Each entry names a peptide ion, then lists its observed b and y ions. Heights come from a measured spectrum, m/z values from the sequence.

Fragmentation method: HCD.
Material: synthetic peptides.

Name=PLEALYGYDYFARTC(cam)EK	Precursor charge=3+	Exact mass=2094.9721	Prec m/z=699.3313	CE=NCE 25
|m/z (Th)|intensity|assignment|
|---:|---:|---:|
|147.113|30|y1|
|211.144|260|b2|
|340.187|180|b3|
|411.224|170|b4|
|524.308|90|b5|
|537.755|70|y8^2|
|676.801|40|y10^2|
|687.371|50|b6|
|693.335|80|y5|
|705.311|320|y11^2|
|764.372|30|y6|
|786.843|539|y12^2|
|843.385|290|y13^2|
|878.904|390|y14^2|
|911.440|40|y7|
|943.425|999|y15^2|
|975.441|10|b16^2|
|999.967|280|y16^2|
|1022.483|20|b9|
|1074.504|30|y8|
|1189.531|20|y9|
|1409.615|30|y11|
//

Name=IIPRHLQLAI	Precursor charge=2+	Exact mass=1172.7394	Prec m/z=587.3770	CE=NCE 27
|m/z (Th)|intensity|assignment|
|---:|---:|---:|
|132.102|40|y1|
|203.139|80|y2|
|227.175|270|b2|
|316.223|40|y3|
|429.769|470|b7^2|
|444.282|40|y4|
|474.293|579|y8^2|
|480.329|30|b4|
|486.311|549|b8^2|
|521.830|559|b9^2|
|530.835|80|y9^2|
|557.366|10|y5|
|617.388|50|b5|
|694.425|20|y6|
|730.472|120|b6|
|858.531|160|b7|
|947.578|999|y8|
|971.615|40|b8|
|1042.652|30|b9|
|1060.663|20|y9|
//

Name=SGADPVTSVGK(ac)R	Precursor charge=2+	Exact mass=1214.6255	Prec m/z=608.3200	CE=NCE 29
|m/z (Th)|intensity|assignment|
|---:|---:|---:|
|145.061|180|b2|
|175.119|60|y1|
|216.098|230|b3|
|331.125|420|b4|
|345.224|20|y2|
|402.246|340|y3|
|428.178|50|b5|
|443.261|759|y8^2|
|500.775|120|y9^2|
|501.314|150|y4|
|527.246|130|b6|
|588.346|320|y5|
|628.294|50|b7|
|689.394|549|y6|
|715.326|20|b8|
|788.462|120|y7|
|885.515|999|y8|
|1000.542|150|y9|
//

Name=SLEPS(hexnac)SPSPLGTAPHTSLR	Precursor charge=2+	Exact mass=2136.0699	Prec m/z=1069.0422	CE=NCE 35
|m/z (Th)|intensity|assignment|
|---:|---:|---:|
|175.119|120|y1|
|201.123|330|b2|
|330.166|90|b3|
|375.235|120|y3|
|476.283|90|y4|
|575.322|430|y11^2|
|613.342|30|y5|
|618.838|120|y12^2|
|667.365|230|y13^2|
|710.394|739|y6|
|710.881|200|y14^2|
|781.432|340|y7|
|882.479|170|y8|
|939.501|589|y9|
|1052.585|90|y10|
|1149.637|849|y11|
|1236.670|210|y12|
|1333.722|999|y13|
|1420.754|120|y14|
//

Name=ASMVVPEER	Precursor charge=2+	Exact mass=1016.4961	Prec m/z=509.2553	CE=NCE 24
|m/z (Th)|intensity|assignment|
|---:|---:|---:|
|159.076|50|b2|
|175.119|20|y1|
|265.632|20|y4^2|
|290.117|130|b3|
|304.162|40|y2|
|315.166|30|y5^2|
|389.185|310|b4|
|430.221|100|y7^2|
|473.737|20|y8^2|
|488.254|120|b5|
|530.257|999|y4|
|629.325|669|y5|
|728.394|390|y6|
|859.434|120|y7|
//

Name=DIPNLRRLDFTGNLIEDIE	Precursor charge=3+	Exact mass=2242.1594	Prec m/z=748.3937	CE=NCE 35
|m/z (Th)|intensity|assignment|
|---:|---:|---:|
|148.060|340|y1|
|229.118|70|b2|
|261.145|140|y2|
|376.171|10|y3|
|489.796|10|b8^2|
|505.214|10|y4|
|547.309|110|b9^2|
|699.878|60|b12^2|
|756.900|370|b13^2|
|813.442|549|b14^2|
|869.984|210|b15^2|
|934.505|290|b16^2|
|992.018|999|b17^2|
|1008.031|20|y17^2|
|1048.560|40|b18^2|
|1093.611|20|b9|
//

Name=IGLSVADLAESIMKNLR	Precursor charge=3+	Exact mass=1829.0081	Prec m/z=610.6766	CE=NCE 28
|m/z (Th)|intensity|assignment|
|---:|---:|---:|
|171.113|230|b2|
|175.119|40|y1|
|284.197|120|b3|
|288.203|10|y2|
|371.229|70|b4|
|402.246|20|y3|
|431.252|20|y7^2|
|470.297|30|b5|
|495.774|20|y8^2|
|530.341|20|y4|
|531.292|50|y9^2|
|587.834|80|y10^2|
|645.348|170|y11^2|
|656.361|10|b7|
|680.866|679|y12^2|
|730.401|430|y13^2|
|773.917|999|y14^2|
|830.459|300|y15^2|
|858.969|889|y16^2|
|861.497|30|y7|
|990.540|30|y8|
|1061.577|30|y9|
//

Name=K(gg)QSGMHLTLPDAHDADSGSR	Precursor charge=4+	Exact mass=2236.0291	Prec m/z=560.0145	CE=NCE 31
|m/z (Th)|intensity|assignment|
|---:|---:|---:|
|175.119|40|y1|
|319.172|20|y3|
|371.204|60|b2|
|392.182|250|b6^2|
|406.204|290|y4|
|422.681|270|y8^2|
|448.724|100|b7^2|
|458.199|919|y9^2|
|485.567|10|y14^3|
|499.248|100|b8^2|
|510.921|20|b13^3|
|515.257|20|b4|
|515.713|40|y10^2|
|521.231|130|y5|
|531.253|120|y15^3|
|549.263|90|b14^3|
|555.790|160|b9^2|
|564.239|999|y11^2|
|574.934|10|y16^3|
|592.269|310|y6|
|593.941|30|y17^3|
|604.316|10|b10^2|
|611.285|30|b16^3|
|620.781|230|y12^2|
|622.951|450|y18^3|
|646.298|110|b5|
|661.830|120|b11^2|
|665.638|100|y19^3|
|671.305|320|y13^2|
|697.348|90|b12^2|
|707.295|579|y7|
|727.847|210|y14^2|
|783.357|100|b6|
|796.377|30|y15^2|
|844.354|80|y8|
|896.441|20|b7|
|915.391|40|y9|
|933.924|20|y18^2|
|997.488|30|b8|
|1030.418|30|y10|
|1110.572|30|b9|
|1127.471|120|y11|
//

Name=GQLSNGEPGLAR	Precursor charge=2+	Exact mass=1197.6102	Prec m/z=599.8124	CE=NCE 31
|m/z (Th)|intensity|assignment|
|---:|---:|---:|
|175.119|90|y1|
|186.087|929|b2|
|246.156|70|y2|
|299.171|160|b3|
|386.203|40|b4|
|416.262|30|y4|
|450.730|10|y9^2|
|507.272|20|y10^2|
|513.314|999|y5|
|642.357|80|y6|
|686.310|20|b7|
|699.378|390|y7|
|813.421|370|y8|
|900.453|899|y9|
|1013.537|370|y10|
//

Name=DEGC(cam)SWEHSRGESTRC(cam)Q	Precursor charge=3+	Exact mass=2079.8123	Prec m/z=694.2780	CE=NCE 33
|m/z (Th)|intensity|assignment|
|---:|---:|---:|
|147.076|80|y1|
|245.077|589|b2|
|302.098|180|b3|
|307.107|60|y2|
|462.129|40|b4|
|497.230|60|y8^2|
|540.746|300|y9^2|
|549.161|10|b5|
|564.256|30|y4|
|609.276|629|y10^2|
|622.741|10|b10^2|
|651.288|100|y5|
|673.797|559|y11^2|
|766.837|519|y12^2|
|780.331|20|y6|
|810.353|999|y13^2|
|837.352|80|y7|
|890.368|260|y14^2|
|918.879|889|y15^2|
|983.400|20|y16^2|
//

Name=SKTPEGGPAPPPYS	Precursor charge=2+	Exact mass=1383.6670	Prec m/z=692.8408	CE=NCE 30
|m/z (Th)|intensity|assignment|
|---:|---:|---:|
|216.134|140|b2|
|269.113|30|y2|
|317.182|110|b3|
|366.166|280|y3|
|413.209|30|b9^2|
|414.235|20|b4|
|461.735|110|b10^2|
|463.219|659|y4|
|510.261|180|b11^2|
|543.277|50|b5|
|558.788|120|b12^2|
|560.271|999|y5|
|600.299|20|b6|
|631.309|40|y6|
|640.320|70|b13^2|
|657.320|40|b7|
|728.361|20|y7|
|785.383|20|y8|
|825.410|480|b9|
|842.404|20|y9|
|922.463|130|b10|
|1019.516|100|b11|
|1068.500|60|y11|
|1169.547|30|y12|
//

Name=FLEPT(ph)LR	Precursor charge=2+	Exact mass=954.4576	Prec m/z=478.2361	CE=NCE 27
|m/z (Th)|intensity|assignment|
|---:|---:|---:|
|175.119|140|y1|
|261.160|999|b2|
|283.639|70|y4^2|
|288.203|250|y2|
|390.202|180|b3|
|404.702|30|y6^2|
|469.217|50|y3|
|566.270|579|y4|
|695.312|290|y5|
|808.396|210|y6|
//